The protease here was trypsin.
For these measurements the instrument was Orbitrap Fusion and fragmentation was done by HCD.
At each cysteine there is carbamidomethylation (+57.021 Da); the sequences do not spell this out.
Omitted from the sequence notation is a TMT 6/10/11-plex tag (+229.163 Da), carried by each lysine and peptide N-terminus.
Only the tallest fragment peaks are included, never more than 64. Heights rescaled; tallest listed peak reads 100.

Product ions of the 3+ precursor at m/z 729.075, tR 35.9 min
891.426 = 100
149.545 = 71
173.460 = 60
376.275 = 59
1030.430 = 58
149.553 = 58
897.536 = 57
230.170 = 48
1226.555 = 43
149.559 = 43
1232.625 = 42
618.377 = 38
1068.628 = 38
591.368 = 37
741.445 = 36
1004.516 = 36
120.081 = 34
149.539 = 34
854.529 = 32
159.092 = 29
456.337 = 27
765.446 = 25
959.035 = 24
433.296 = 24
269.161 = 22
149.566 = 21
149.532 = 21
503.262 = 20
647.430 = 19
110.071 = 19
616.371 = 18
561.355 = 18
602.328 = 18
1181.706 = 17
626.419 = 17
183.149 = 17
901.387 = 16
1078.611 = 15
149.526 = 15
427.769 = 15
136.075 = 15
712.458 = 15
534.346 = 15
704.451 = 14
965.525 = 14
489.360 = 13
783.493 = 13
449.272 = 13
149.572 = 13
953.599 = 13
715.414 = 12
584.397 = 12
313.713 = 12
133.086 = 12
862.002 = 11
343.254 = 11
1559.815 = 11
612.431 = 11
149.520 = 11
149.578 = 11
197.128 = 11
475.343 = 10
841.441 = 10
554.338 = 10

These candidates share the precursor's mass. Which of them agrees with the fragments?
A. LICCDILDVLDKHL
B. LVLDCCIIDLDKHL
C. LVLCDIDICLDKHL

A fits best.

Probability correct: 99%
Marked peaks: 891.426 -> b5, 230.170 -> whole tag, 1232.625 -> b8, 1068.628 -> y7, 741.445 -> y4, 1004.516 -> b6, 854.529 -> y5, 456.337 -> b2, 959.035 -> b12^2, 269.161 -> y2, 110.071 -> imm H, 616.371 -> b3, 1181.706 -> y8, 626.419 -> y3, 427.769 -> y5^2, 953.599 -> y6, 313.713 -> y3^2, 343.254 -> b1, 1559.815 -> b11